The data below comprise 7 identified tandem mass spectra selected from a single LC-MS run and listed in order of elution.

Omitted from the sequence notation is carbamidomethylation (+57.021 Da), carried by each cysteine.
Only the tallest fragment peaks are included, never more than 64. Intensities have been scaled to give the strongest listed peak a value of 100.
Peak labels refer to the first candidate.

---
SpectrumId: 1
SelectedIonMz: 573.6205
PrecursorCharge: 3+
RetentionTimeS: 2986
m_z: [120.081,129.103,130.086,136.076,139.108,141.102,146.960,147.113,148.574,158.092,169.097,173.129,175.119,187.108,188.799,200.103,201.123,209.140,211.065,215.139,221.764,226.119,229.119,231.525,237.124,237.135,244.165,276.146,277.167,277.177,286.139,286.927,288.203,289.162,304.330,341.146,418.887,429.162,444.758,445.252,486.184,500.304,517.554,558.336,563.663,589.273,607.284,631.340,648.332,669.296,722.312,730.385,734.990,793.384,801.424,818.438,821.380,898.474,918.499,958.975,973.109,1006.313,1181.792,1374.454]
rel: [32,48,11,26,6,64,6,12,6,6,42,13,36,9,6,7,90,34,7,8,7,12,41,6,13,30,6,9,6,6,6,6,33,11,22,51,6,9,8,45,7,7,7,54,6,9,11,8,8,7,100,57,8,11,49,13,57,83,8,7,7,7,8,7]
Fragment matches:
141.102	int PA-CO
158.092	y1-NH3
169.097	int PA
175.119	y1
201.123	int DI-CO
209.140	a2
226.119	int PAG
229.119	int DI
237.135	b2
276.146	b3-H2O
286.139	int GDI
289.162	y3
341.146	int PAGD
429.162	int PDTD
445.252	y5
558.336	y6
589.273	b6-H2O
607.284	b6
722.312	b7
730.385	y8
793.384	a8
801.424	y9
821.380	b8
898.474	y10
Proposed peptide: HVGPDTDVPAGDIGVGGR [99%]
Backbone bonds with an ion: 10 of 17

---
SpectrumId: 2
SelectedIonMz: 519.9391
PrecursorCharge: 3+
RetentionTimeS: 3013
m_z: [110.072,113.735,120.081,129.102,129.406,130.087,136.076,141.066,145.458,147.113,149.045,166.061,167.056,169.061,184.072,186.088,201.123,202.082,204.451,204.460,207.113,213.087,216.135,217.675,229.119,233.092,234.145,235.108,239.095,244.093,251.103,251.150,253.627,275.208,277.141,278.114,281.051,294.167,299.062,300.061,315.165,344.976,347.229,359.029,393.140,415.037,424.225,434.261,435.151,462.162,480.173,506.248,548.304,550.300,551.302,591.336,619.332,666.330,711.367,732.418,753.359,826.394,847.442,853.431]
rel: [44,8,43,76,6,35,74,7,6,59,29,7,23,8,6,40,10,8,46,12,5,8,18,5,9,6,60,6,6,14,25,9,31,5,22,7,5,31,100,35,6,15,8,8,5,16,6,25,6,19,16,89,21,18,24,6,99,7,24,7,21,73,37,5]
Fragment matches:
110.072	imm(H)
129.102	y1-H2O
130.087	y1-NH3
136.076	imm(Y)
147.113	y1
184.072	int NS-H2O
201.123	int SL
202.082	int NS
213.087	int PD
216.135	y2-H2O
229.119	int DL
234.145	y2
253.627	b4^2
277.141	b2-NH3
278.114	int YN
294.167	b2
315.165	int NSL
347.229	y3
393.140	int DYN
424.225	b7^2
434.261	y4
480.173	int DYNS
506.248	b4
548.304	y5
591.336	a5
619.332	b5
711.367	y6
732.418	b6
826.394	y7
847.442	b7
Proposed peptide: HRPDLIDYNSLSK [99%]
Backbone bonds with an ion: 10 of 12

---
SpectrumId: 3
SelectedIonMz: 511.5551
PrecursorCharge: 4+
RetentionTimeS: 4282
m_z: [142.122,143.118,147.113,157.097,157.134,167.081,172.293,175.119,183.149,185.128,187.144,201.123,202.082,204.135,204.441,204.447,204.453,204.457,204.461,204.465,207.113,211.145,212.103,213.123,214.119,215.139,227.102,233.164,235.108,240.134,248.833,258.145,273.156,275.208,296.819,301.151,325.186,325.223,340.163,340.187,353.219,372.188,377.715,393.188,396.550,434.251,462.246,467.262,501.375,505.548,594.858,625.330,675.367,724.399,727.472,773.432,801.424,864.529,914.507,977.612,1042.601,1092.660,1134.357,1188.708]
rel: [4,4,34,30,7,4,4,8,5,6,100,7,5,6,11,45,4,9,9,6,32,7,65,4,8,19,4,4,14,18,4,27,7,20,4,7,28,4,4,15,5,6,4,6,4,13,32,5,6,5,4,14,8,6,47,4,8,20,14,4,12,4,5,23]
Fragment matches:
147.113	y1
157.097	b2
202.082	int SGG
214.119	int GGV
240.134	b3-H2O
258.145	b3
275.208	y2
301.151	int SGGV
325.186	int LPN
340.187	int PEL
353.219	b4-H2O
462.246	int PNIH
501.375	y4
594.858	y10^2
625.330	b8-H2O
724.399	b9-H2O
727.472	y6
864.529	y7
977.612	y8
1188.708	y10
Proposed peptide: GVTIASGGVLPNIHPELLKK [90%]
Backbone bonds with an ion: 9 of 19

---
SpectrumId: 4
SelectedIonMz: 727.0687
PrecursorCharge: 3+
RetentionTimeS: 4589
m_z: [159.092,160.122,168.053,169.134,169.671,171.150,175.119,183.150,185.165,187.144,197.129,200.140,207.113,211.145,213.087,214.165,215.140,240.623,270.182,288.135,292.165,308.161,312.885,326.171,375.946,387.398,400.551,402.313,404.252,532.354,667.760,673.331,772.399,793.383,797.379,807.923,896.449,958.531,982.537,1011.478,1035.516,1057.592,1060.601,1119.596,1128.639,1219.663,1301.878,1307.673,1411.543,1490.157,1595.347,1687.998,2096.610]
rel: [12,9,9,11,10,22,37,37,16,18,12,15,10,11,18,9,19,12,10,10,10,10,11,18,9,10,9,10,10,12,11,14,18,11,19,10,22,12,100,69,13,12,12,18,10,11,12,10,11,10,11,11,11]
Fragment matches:
175.119	y1
270.182	int LGV
292.165	b2
673.331	y5
772.399	y6
982.537	y8
1060.601	b10
1119.596	y9
Proposed peptide: KYVATLGVEVHPLVFYTSR [90%]
Backbone bonds with an ion: 6 of 18

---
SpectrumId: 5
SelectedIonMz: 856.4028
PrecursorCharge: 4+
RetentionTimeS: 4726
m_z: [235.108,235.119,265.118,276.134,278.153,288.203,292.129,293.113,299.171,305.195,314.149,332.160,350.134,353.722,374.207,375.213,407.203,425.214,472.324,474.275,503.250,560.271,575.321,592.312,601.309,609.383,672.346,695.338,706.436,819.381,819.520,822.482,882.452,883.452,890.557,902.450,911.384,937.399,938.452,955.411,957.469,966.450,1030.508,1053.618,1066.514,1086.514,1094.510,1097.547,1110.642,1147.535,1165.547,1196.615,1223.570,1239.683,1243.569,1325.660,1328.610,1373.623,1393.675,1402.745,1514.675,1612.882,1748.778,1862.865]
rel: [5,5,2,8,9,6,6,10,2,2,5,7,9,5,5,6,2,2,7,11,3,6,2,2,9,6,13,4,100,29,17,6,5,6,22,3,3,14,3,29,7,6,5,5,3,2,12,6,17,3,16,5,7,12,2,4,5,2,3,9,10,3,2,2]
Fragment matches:
278.153	y2
314.149	int PSF-H2O
332.160	int PSF
374.207	y3-NH3
375.213	b3
592.312	y5
601.309	b5
672.346	b6
819.381	b7
902.450	b8-CH4SO
938.452	a8
957.469	y8
966.450	b8
1030.508	b9-CH4SO
1066.514	a9
1086.514	y9
1094.510	b9
1223.570	y10
1393.675	y12
Proposed peptide: FRAPEAM(+15.99)FQPSFLGM(+15.99)ESAGIHETTYNSIMK [90%]
Backbone bonds with an ion: 12 of 29

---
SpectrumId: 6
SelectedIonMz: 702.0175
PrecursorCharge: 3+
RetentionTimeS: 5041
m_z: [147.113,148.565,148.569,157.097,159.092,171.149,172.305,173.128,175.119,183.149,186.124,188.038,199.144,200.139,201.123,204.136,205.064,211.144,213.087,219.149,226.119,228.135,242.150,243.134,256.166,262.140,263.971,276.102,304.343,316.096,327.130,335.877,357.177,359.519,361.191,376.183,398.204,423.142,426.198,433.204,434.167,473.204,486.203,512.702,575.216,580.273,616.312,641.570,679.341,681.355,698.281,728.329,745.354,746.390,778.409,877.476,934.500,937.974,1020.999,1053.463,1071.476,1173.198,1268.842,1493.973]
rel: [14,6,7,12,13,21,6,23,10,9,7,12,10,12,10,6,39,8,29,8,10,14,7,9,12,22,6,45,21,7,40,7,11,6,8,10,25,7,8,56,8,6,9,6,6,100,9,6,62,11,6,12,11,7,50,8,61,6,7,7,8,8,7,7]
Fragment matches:
147.113	y1
157.097	int VG
171.149	int VV-CO
199.144	int VV
200.139	int LN-CO
205.064	b2
213.087	int PD
228.135	int LN
243.134	int LE
256.166	int VGV
262.140	y2
276.102	b3
327.130	int PDN
357.177	int NLE
376.183	y3
426.198	int PDNV
433.204	y4
434.167	int FGND
486.203	b5-NH3
580.273	y5
616.312	b6
679.341	y6
681.355	b7-CH4SO
728.329	b7-NH3
745.354	b7
778.409	y7
877.476	y8
934.500	y9
1053.463	b10-H2O
1071.476	b10
Proposed peptide: GM(+15.99)ALNLEPDNVGVVVFGNDK [99%]
Backbone bonds with an ion: 14 of 19

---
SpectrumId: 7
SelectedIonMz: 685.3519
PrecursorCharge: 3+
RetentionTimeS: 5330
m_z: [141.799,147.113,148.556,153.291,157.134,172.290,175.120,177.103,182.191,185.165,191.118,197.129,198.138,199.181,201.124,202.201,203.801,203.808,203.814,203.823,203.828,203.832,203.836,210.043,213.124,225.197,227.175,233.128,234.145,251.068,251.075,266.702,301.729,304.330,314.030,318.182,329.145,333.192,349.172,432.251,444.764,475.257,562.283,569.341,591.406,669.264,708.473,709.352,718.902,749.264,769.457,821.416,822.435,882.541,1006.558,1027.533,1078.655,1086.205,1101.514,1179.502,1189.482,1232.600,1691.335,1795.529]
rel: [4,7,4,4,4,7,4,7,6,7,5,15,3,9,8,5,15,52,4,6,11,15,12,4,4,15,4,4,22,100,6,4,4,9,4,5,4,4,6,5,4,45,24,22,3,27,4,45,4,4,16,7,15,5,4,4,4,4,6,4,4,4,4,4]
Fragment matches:
147.113	y1
234.145	y2
349.172	y3
562.283	y6
709.352	y7
822.435	y8
1006.558	y10
1101.514	b11-H2O
1232.600	b12
Proposed peptide: EGAM(+15.99)SRPFGVALLFGGVDSK [90%]
Backbone bonds with an ion: 7 of 19

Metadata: Proteolysis was carried out with trypsin. Measured on Q Exactive.